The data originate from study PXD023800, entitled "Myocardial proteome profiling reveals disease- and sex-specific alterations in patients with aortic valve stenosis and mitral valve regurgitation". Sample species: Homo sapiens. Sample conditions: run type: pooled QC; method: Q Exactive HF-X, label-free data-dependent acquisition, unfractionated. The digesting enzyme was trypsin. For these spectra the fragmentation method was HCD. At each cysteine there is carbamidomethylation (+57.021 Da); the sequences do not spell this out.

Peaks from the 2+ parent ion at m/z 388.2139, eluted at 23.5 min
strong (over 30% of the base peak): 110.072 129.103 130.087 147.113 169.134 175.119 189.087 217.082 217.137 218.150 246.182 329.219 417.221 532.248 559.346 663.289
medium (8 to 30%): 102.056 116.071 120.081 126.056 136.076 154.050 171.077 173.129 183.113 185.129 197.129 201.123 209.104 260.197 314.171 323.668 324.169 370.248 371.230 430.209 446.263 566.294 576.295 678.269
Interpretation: SELAEVK [95%]
Monoisotopic mass: 774.4123 Da
Matched intensity: 31%
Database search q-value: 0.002
Protein: EMILIN-2 (EMILIN2, Q9BXX0)
Residues: 264-270
Species: Homo sapiens
Fragment ions: 147.113 y(1)+ | 189.087 a(2)+ | 129.103 y(1)-H2O+ | 559.346 y(5)+ | 217.082 b(2)+ | 246.182 y(2)+ | 130.087 y(1)-NH3+ | 446.263 y(4)+ | 314.171 internal-ELA | 102.056 Imm-E